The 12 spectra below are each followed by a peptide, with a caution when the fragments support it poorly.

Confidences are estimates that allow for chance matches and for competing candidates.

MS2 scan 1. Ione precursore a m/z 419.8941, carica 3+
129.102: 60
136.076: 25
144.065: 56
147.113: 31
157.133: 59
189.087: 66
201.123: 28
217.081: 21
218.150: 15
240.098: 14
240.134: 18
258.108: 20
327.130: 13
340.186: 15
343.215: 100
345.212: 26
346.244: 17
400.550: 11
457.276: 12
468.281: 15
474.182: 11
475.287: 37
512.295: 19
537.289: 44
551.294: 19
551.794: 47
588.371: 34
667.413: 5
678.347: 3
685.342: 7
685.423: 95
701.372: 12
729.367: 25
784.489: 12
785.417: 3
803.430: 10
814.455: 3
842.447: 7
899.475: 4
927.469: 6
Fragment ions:
ion	m/z
y1+	147.113
y2+	218.150
y3+	346.244
y4+	475.287
y5+	588.371
y6+	685.423
y6++	343.215
y7+	784.489
b2+	217.081
b4+	474.182
y1-H2O+	129.102
y2-NH3+	201.123
y4-H2O+	457.276
y6-H2O+	667.413
y9-H2O++	512.295
b3-H2O+	327.130
a2+	189.087
internal QE-H2O	240.098
internal QE	258.108
internal PLE	340.186
internal PLEK	468.281
Interpretation: DTQEVPLEKAK
Confidence in the match: 0.99
Other contenders: nothing close
PTMs: none; Matched intensity: 62%; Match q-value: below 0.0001

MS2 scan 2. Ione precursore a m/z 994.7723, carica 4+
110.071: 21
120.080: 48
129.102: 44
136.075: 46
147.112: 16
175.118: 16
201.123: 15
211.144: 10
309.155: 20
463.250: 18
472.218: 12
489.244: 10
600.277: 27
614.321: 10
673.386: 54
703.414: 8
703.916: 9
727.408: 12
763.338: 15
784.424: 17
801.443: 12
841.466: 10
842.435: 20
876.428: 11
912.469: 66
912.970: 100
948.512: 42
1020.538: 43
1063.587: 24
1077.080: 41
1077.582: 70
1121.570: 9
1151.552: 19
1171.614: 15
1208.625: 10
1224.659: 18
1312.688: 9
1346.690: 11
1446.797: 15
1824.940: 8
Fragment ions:
ion	m/z
y1+	147.112
y5+	463.250
y7+	673.386
y8+	801.443
y9+	948.512
y11+	1224.659
y16++	912.469
b5+	614.321
b6+	727.408
b7+	842.435
b13++	784.424
b18++	1020.538
b19++	1077.080
b23++	1312.688
y1-H2O+	129.102
y2-NH3+	201.123
internal IP	211.144
internal PPN	309.155
internal PPNY	472.218
internal PPNYQ	600.277
internal PPNYQY	763.338
imm. F	120.080
imm. Y	136.075
y16++ 13C	912.970
b19++ 13C	1077.582
Interpretation: SREQILDQLKNEILTSGNIPPNYQYIFQPISASAK
Confidence in the match: 0.90
Other contenders: nothing close
PTMs: none; Matched intensity: 80%; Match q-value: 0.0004

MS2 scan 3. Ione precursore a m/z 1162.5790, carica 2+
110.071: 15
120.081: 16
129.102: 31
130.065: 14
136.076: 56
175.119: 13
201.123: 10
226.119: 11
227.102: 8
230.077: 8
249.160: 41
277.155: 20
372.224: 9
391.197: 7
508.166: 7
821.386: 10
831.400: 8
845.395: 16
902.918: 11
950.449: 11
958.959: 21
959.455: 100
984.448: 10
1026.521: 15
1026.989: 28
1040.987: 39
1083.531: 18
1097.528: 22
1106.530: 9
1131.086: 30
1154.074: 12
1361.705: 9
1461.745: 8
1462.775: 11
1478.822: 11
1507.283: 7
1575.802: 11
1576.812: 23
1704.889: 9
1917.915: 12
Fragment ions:
ion	m/z
y11+	1461.745
y12+	1575.802
b2+	277.155
b3+	391.197
b15++	958.959
y17-NH3++	1097.528
b15-NH3++	950.449
a2+	249.160
internal YNDD	508.166
imm. Y	136.076
Interpretation: IYNDDKNTYIRYELDYIL
Confidence in the match: 0.90
Other contenders: nothing close
PTMs: none; Matched intensity: 28%; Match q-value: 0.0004

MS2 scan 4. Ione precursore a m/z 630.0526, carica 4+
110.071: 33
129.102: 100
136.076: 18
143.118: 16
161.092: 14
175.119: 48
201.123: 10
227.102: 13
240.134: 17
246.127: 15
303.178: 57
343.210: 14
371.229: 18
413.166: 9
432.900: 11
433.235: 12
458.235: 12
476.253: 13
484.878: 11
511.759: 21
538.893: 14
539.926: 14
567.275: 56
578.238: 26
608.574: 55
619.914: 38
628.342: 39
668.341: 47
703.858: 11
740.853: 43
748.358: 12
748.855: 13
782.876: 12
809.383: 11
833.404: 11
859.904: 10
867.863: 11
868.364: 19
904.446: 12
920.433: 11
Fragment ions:
ion	m/z
y1+	175.119
y7+	904.446
y14++	782.876
y15++	833.404
y17++	920.433
a2+	161.092
imm. H	110.071
imm. Y	136.076
Interpretation: STTSLTSSSTSGSSDKVYAHQMVR
Confidence in the match: 0.60
Other contenders: nothing close

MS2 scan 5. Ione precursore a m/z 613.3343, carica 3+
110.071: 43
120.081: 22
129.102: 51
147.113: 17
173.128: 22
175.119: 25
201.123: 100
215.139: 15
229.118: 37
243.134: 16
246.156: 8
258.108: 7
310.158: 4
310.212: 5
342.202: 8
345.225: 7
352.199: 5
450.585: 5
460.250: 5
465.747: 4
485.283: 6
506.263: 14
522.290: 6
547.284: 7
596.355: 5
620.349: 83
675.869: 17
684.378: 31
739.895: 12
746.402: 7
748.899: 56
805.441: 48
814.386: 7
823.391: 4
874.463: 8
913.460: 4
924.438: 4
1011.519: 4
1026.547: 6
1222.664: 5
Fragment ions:
ion	m/z
y1+	175.119
y8++	465.747
y9++	522.290
y11++	620.349
y12++	684.378
y13++	748.899
y14++	805.441
b2+	229.118
b3+	342.202
y7-NH3+	814.386
y8-NH3+	913.460
y9-NH3+	1026.547
y11-NH3+	1222.664
y12-NH3++	675.869
y13-H2O++	739.895
a2+	201.123
internal IE-CO	215.139
internal IE	243.134
internal EQ	258.108
internal PVL	310.212
Interpretation: DIIEQPVLVQGNSNRR
Confidence in the match: 0.90
Other contenders: nothing close
PTMs: none; Matched intensity: 67%; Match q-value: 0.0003

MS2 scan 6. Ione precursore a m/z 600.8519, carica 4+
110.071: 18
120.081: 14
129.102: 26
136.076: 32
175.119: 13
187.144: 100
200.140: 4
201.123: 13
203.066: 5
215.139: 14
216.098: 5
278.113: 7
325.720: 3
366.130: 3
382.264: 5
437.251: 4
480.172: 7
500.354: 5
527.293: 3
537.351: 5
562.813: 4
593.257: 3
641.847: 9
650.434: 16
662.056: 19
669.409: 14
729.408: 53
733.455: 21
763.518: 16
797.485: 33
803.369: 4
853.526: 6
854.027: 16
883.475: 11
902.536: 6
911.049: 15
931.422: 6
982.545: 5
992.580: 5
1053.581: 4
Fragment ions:
ion	m/z
y1+	175.119
y8+	883.475
y9+	982.545
y10+	1053.581
y10++	527.293
y11++	562.813
y13++	641.847
b5+	537.351
b6+	650.434
b6++	325.720
b7+	763.518
b7++	382.264
imm. H	110.071
Interpretation: GRLPLLLVANAGTAAVGHTDKIGR
Confidence in the match: 0.90
Other contenders: nothing close
PTMs: none; Matched intensity: 20%; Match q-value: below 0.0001

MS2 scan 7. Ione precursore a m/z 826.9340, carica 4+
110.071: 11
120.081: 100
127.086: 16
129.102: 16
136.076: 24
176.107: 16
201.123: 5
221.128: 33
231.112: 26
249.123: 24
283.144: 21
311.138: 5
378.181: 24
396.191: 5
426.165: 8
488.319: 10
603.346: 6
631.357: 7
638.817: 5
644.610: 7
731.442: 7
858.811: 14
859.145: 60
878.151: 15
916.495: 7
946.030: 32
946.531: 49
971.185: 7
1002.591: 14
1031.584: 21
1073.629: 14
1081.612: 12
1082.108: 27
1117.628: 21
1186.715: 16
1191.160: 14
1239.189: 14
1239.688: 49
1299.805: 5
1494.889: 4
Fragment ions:
ion	m/z
y4+	488.319
y5+	603.346
y6+	731.442
y9+	1002.591
y10+	1073.629
y11+	1186.715
y12+	1299.805
y17++	946.030
y20++	1081.612
y23++	1239.189
y24+++	858.811
b2+	249.123
b3+	396.191
b2-H2O+	231.112
b3-H2O+	378.181
a2+	221.128
internal VT	201.123
internal FY-CO	283.144
internal FY	311.138
internal FYD	426.165
imm. H	110.071
imm. F	120.081
imm. Y	136.076
y17++ 13C	946.531
y20++ 13C	1082.108
Interpretation: FTFYDGPPFATGLPHYGHILAGTIKDIVTR
Confidence in the match: 0.90
Other contenders: nothing close
PTMs: none; Matched intensity: 66%; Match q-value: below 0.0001

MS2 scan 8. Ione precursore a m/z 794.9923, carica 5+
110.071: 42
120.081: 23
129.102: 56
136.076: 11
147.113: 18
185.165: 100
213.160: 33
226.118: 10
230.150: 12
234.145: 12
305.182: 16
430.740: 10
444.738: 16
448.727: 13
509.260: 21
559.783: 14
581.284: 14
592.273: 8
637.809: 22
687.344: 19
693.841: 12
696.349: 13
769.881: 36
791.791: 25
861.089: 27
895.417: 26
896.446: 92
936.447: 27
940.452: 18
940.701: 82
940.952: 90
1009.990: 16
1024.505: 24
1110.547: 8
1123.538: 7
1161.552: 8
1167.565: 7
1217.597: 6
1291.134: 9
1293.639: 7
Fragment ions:
ion	m/z
y1+	147.113
y2+	234.145
y3+	305.182
y10+	896.446
y10++	448.727
y12+	1024.505
y13++	581.284
y15++	693.841
y19++	895.417
y21++	1009.990
y24++	1167.565
b2+	213.160
b8++	444.738
b9++	509.260
b10++	559.783
b13++	696.349
b14++	769.881
y1-H2O+	129.102
b12-H2O++	637.809
b13-H2O++	687.344
a2+	185.165
internal PQ	226.118
internal TK	230.150
imm. H	110.071
imm. F	120.081
Interpretation: LVSNHSLHETSSVFVDSLTKATC[Carbamidomethyl]APQHGAPGPGPADASK
Confidence in the match: 0.90
Other contenders: nothing close
PTMs: carbamidomethylation on C23; Matched intensity: 66%; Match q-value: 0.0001

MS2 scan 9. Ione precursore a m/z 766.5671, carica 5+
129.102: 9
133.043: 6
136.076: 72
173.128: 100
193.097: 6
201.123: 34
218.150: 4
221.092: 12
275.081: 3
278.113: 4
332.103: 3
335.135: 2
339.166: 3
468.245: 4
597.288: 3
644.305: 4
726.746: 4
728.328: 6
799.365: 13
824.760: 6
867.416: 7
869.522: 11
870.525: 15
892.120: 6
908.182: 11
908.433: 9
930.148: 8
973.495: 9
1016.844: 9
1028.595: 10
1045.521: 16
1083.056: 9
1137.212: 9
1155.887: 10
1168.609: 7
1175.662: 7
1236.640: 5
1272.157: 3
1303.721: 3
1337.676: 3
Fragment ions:
ion	m/z
y2+	218.150
y4+	468.245
y5+	597.288
y6+	728.328
y7+	799.365
y20++	1083.056
y23++	1236.640
y23+++	824.760
y24++	1272.157
y25++	1337.676
y25+++	892.120
y27+++	973.495
y29+++	1045.521
y33+++	1155.887
b2+	201.123
y1-H2O+	129.102
a2+	173.128
internal YG-CO	193.097
internal YG	221.092
internal GGC[Carbamidomethyl]	275.081
internal YGG	278.113
internal GGGC[Carbamidomethyl]	332.103
internal YGGG	335.135
imm. C(cam)	133.043
imm. Y	136.076
Interpretation: TVYGGGC[Carbamidomethyl]SEMLMAHAVTQLANRTPGKEAVAMESYAK
Confidence in the match: 0.90
Other contenders: nothing close
PTMs: carbamidomethylation on C7; Matched intensity: 75%; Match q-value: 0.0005

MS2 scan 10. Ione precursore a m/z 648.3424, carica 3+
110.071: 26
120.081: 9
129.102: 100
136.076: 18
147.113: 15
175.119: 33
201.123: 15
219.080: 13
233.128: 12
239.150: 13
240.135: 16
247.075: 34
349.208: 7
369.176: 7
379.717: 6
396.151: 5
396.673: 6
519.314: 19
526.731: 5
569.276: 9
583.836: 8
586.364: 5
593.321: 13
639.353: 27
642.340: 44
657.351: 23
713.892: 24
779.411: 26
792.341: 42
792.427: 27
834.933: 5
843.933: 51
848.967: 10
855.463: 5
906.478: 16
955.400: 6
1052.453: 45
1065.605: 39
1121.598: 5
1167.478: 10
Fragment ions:
ion	m/z
y1+	175.119
y6++	379.717
y10++	593.321
y11++	657.351
y12++	713.892
y13++	779.411
y14++	843.933
y14-H2O++	834.933
b2-H2O+	239.150
b2-NH3+	240.135
b2-H2O++	120.081
b3-NH3+	369.176
prec-H2O+++	642.340
Interpretation: QKEMLQAQLDREAQVR
Confidence in the match: 0.90
Other contenders: nothing close
PTMs: none; Matched intensity: 34%; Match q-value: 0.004

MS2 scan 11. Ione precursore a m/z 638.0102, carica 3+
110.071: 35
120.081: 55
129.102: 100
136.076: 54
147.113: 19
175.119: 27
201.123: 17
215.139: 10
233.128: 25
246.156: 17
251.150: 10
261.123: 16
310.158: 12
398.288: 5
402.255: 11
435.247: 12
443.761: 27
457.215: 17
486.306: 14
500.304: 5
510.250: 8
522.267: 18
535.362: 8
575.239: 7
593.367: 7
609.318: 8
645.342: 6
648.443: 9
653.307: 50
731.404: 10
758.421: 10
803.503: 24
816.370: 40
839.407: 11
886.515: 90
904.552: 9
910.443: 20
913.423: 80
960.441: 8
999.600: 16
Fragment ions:
ion	m/z
y1+	175.119
y2+	246.156
y4+	522.267
y5+	653.307
y6+	816.370
y7+	913.423
y7++	457.215
b3+	398.288
b7+	886.515
b7++	443.761
b8+	999.600
b8++	500.304
b7-NH3++	435.247
internal PY-CO	233.128
internal PY	261.123
imm. F	120.081
imm. Y	136.076
Interpretation: KLRPLYDIPYMFEAR
Confidence in the match: 0.99
Other contenders: nothing close
PTMs: none; Matched intensity: 60%; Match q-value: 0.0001

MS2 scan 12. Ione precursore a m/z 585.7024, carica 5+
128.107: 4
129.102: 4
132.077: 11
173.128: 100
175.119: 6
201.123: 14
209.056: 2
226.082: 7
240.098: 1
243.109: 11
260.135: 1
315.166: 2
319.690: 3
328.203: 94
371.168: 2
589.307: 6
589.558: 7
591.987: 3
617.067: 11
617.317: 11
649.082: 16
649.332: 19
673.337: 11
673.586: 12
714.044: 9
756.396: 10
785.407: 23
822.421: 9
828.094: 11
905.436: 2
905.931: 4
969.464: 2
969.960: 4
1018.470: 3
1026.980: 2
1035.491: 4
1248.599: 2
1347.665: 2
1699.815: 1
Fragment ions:
ion	m/z
y1+	175.119
y5++	328.203
y15+++	591.987
y20+++	756.396
y21+++	785.407
y22+++	828.094
b2+	201.123
b3+	315.166
y5-NH3++	319.690
y14-NH3++	822.421
a2+	173.128
internal NQ	243.109
internal NQQ	371.168
Interpretation: SINQQSGAHVELQRNPPPNSDPNLRR
Confidence in the match: 0.90
Other contenders: nothing close
PTMs: none; Matched intensity: 65%; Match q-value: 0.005

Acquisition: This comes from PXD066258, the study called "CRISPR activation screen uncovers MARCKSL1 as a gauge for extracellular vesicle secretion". Derived from Homo sapiens. Proteins were digested with trypsin. The fragmentation method was HCD.